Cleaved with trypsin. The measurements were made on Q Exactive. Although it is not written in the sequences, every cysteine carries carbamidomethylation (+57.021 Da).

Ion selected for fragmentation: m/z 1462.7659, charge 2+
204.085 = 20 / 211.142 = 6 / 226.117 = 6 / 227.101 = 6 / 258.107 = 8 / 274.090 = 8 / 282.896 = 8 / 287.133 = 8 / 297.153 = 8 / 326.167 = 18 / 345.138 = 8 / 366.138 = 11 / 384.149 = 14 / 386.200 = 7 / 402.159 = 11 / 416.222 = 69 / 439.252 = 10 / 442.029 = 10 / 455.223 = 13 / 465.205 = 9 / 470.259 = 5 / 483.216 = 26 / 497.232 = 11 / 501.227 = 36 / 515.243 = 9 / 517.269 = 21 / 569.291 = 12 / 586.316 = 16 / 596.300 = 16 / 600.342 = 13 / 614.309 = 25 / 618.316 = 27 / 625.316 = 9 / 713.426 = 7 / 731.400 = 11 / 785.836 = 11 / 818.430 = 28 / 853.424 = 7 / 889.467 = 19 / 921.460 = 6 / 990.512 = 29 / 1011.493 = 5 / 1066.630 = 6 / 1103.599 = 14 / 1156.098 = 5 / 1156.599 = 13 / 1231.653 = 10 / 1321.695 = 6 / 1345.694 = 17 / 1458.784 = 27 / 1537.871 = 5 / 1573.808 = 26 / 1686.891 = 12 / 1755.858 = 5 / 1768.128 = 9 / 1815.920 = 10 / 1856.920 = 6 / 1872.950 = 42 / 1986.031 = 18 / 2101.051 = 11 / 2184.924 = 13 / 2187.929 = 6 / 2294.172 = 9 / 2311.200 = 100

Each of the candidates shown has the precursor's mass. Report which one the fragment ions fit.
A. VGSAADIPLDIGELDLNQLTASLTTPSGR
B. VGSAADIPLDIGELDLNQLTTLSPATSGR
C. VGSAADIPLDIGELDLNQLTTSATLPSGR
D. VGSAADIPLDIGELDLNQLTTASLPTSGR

It's A: VGSAADIPLDIGELDLNQLTASLTTPSGR.

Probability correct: 0.99
Peak identities: 2311.200 = y22, 416.222 = y4, 1872.950 = y18, 501.227 = b6, 990.512 = y10, 818.430 = y8, 618.316 = y6, 1458.784 = y14, 1573.808 = y15, 483.216 = b6-H2O, 614.309 = b7, 517.269 = y5, 889.467 = y9, 1986.031 = y19, 326.167 = internal-DIP, 1345.694 = y13, 586.316 = a7, 596.300 = b7-H2O, 1103.599 = y11, 1156.599 = y22++ M+1, 1686.891 = y16, 731.400 = y7, 2101.051 = y20, 439.252 = internal-DIPL, 1231.653 = y12, 1815.920 = y17, 625.316 = internal-PLDIGE, 2294.172 = y22-NH3, 297.153 = b4-H2O, 287.133 = internal-GSAA, 258.107 = internal-AAD, 345.138 = internal-SAAD, 386.200 = b5, 226.117 = b3-H2O, 211.142 = internal-IP, 921.460 = b10-H2O, 1156.098 = y22++